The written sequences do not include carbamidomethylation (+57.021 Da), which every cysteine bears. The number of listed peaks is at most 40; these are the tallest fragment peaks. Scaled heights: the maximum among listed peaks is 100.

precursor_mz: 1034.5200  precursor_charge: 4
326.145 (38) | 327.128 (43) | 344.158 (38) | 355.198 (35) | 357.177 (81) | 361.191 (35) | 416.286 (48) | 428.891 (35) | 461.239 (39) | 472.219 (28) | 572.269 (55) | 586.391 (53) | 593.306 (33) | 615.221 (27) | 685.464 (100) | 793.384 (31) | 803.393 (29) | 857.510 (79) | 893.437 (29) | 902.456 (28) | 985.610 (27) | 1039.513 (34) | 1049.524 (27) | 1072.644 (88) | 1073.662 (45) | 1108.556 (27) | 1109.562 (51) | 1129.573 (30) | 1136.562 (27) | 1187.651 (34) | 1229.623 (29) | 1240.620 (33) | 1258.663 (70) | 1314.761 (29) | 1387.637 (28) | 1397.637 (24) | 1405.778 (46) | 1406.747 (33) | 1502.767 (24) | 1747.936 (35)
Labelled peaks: 416.286 = y_4+; 586.391 = y_6+ +GL; 685.464 = y_7+ +V; 857.510 = y_9+ +GD; 985.610 = y_10+ +K; 1072.644 = y_11+ +S; 1187.651 = y_12+ +D; 1405.778 = y_14+ +FA; 1747.936 = y_17+ +TLQ; 357.177 = b_3+ +DIQ; 572.269 = b_5+ +NT; 1240.620 = b_34+++; 326.145 = internal QNT-H2O; 344.158 = internal QNT; 472.219 = internal QNTQ
Call: DIQNTQCLLN[+0.9840]VEHLSAGCPHVTLQFADSKGDVGLGLVK
Confidence: very low
Also possible: DIQNTQCLLNVEHLSAGCPHVTLQFADSKGDVGLGLVK isolated at M+1 (very low); DIQNTQ[+0.9840]CLLNVEHLSAGCPHVTLQFADSKGDVGLGLVK (very low); DIQNTQCLLNVEHLSAGCPHVTLQ[+0.9840]FADSKGDVGLGLVK (very low)
Protein match: Staphylococcal nuclease domain-containing protein 1 (SND1, Q7KZF4); Species: Homo sapiens; Observed mass: 4134.051 Da

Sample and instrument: The sample derives from Homo sapiens. Experimental condition: material: eutopic endometrial stromal cells; clinical group: control (no endometriosis); method: SILAC spike-in standard, Q Exactive LC-MS/MS. Protease for the digest: trypsin. MS/MS fragmentation: HCD.